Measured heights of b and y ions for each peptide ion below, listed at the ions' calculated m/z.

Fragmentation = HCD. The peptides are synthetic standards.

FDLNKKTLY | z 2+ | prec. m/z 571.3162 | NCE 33
182.081 / 650 (y1)
263.103 / 1000 (b2)
295.165 / 290 (y2)
373.713 / 20 (b6²⁺)
376.187 / 130 (b3)
383.727 / 150 (y6²⁺)
396.213 / 30 (y3)
424.237 / 150 (b7²⁺)
440.269 / 740 (y7²⁺)
480.779 / 390 (b8²⁺)
490.230 / 80 (b4)
497.782 / 680 (y8²⁺)
524.308 / 340 (y4)
618.325 / 60 (b5)
652.403 / 340 (y5)
746.420 / 200 (b6)
766.446 / 390 (y6)
847.467 / 220 (b7)
879.530 / 260 (y7)
960.551 / 100 (b8)
994.557 / 120 (y8)

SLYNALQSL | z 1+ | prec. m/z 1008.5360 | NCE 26
132.102 / 20 (y1)
201.123 / 50 (b2)
219.134 / 20 (y2)
347.193 / 240 (y3)
364.187 / 90 (b3)
460.277 / 120 (y4)
478.230 / 140 (b4)
549.267 / 1000 (b5)
662.351 / 760 (b6)
790.409 / 430 (b7)
808.420 / 110 (y7)
877.441 / 340 (b8)

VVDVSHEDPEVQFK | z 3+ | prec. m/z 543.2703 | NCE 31
147.113 / 140 (y1)
199.144 / 340 (b2)
294.181 / 270 (y2)
314.171 / 80 (b3)
374.205 / 50 (y6²⁺)
422.240 / 130 (y3)
521.308 / 100 (y4)
564.770 / 300 (y9²⁺)
608.286 / 330 (y10²⁺)
650.351 / 30 (y5)
657.820 / 130 (y11²⁺)
715.333 / 1000 (y12²⁺)
747.404 / 340 (y6)
764.868 / 360 (y13²⁺)
862.430 / 100 (y7)
991.473 / 110 (y8)
1107.495 / 20 (b10)
1128.532 / 30 (y9)
1215.564 / 30 (y10)

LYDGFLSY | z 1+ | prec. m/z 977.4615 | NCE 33
182.081 / 278 (y1)
269.113 / 833 (y2)
277.155 / 722 (b2)
382.197 / 194 (y3)
392.182 / 1000 (b3)
449.203 / 806 (b4)
529.266 / 56 (y4)
596.271 / 944 (b5)
709.356 / 167 (b6)
796.388 / 139 (b7)

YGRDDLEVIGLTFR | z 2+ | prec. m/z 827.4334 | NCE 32
175.119 / 830 (y1)
221.092 / 50 (b2)
322.187 / 120 (y2)
377.193 / 200 (b3)
423.235 / 130 (y3)
474.725 / 50 (b8²⁺)
492.220 / 280 (b4)
536.319 / 50 (y4)
559.777 / 50 (b10²⁺)
593.341 / 440 (y5)
607.247 / 1000 (b5)
666.843 / 80 (b12²⁺)
706.425 / 360 (y6)
717.391 / 140 (y12²⁺)
720.331 / 70 (b6)
745.902 / 120 (y13²⁺)
805.493 / 470 (y7)
849.374 / 330 (b7)
934.536 / 360 (y8)
948.442 / 350 (b8)
1047.620 / 950 (y9)
1061.526 / 240 (b9)
1118.548 / 240 (b10)
1162.647 / 280 (y10)
1231.632 / 210 (b11)
1277.674 / 310 (y11)
1332.679 / 150 (b12)
1479.748 / 130 (b13)

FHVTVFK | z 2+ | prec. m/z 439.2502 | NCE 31
147.113 / 370 (y1)
285.135 / 930 (b2)
294.181 / 490 (y2)
365.716 / 1000 (y6²⁺)
384.203 / 250 (b3)
393.250 / 100 (y3)
485.251 / 120 (b4)
494.297 / 280 (y4)
584.319 / 160 (b5)
593.366 / 640 (y5)
730.425 / 100 (y6)
731.388 / 30 (b6)

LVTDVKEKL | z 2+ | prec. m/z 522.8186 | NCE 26
132.102 / 70 (y1)
213.160 / 400 (b2)
260.197 / 40 (y2)
314.207 / 30 (b3)
389.239 / 40 (y3)
416.742 / 310 (y7²⁺)
429.234 / 30 (b4)
466.277 / 210 (y8²⁺)
517.334 / 60 (y4)
528.303 / 30 (b5)
616.403 / 80 (y5)
731.430 / 90 (y6)
785.440 / 40 (b7)
832.477 / 1000 (y7)
931.546 / 120 (y8)

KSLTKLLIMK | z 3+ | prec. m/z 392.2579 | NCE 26
147.113 / 862 (y1)
216.134 / 31 (b2)
252.664 / 46 (y4²⁺)
278.153 / 631 (y2)
309.206 / 62 (y5²⁺)
329.218 / 77 (b3)
336.226 / 92 (b6²⁺)
373.254 / 31 (y6²⁺)
391.237 / 662 (y3)
392.768 / 139 (b7²⁺)
423.778 / 215 (y7²⁺)
430.266 / 154 (b4)
449.310 / 62 (b8²⁺)
480.320 / 200 (y8²⁺)
504.321 / 938 (y4)
514.830 / 169 (b9²⁺)
523.836 / 1000 (y9²⁺)
558.361 / 308 (b5)
617.405 / 539 (y5)
671.445 / 77 (b6)
745.500 / 154 (y6)
784.529 / 46 (b7)
846.548 / 292 (y7)
897.613 / 46 (b8)

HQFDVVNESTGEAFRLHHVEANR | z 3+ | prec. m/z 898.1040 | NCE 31
175.119 / 123 (y1)
266.125 / 575 (b2)
360.199 / 68 (y3)
413.193 / 68 (b3)
528.220 / 110 (b4)
627.289 / 82 (b5)
675.363 / 110 (y11²⁺)
862.428 / 192 (y7)
926.956 / 55 (y16²⁺)
983.978 / 274 (y17²⁺)
984.472 / 260 (b17²⁺)
1033.512 / 315 (y18²⁺)
1083.046 / 329 (y19²⁺)
1140.559 / 274 (y20²⁺)
1214.094 / 1000 (y21²⁺)
1278.123 / 329 (y22²⁺)

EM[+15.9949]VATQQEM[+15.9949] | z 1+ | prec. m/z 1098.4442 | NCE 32
166.053 / 580 (y1)
277.085 / 1000 (b2)
295.096 / 250 (y2)
376.154 / 390 (b3)
423.154 / 550 (y3)
447.191 / 250 (b4)
548.238 / 130 (b5)
551.213 / 160 (y4)
652.261 / 280 (y5)
723.298 / 160 (y6)